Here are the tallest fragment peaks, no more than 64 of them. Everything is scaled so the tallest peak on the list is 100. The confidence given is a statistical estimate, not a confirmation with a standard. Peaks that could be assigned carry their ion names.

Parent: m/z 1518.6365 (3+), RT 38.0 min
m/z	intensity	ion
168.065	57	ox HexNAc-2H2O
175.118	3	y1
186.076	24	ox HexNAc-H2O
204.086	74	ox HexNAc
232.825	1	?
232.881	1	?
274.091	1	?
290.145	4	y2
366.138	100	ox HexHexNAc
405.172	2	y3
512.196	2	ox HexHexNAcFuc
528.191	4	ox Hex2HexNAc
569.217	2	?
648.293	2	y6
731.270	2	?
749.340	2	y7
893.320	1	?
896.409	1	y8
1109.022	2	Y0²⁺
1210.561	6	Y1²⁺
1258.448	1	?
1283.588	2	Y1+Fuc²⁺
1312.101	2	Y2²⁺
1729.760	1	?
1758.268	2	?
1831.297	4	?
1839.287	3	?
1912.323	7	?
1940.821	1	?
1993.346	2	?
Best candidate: SLGSGGSVSQLFSN[Glycan:HexNAc6Hex6Fuc1]FTGSVDDR
ID confidence: probable, 90%
Modified residues: an N-glycan of composition HexNAc6Hex6Fuc1 on N14; Formula: C183H293N33O100; Error: +0.4 ppm; Matched intensity: 91%; Bond coverage: 6 of 21; Order taken from the database: S1-N14, G17-V19

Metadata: The proteins had been digested by trypsin. MS2 fragmentation method: HCD.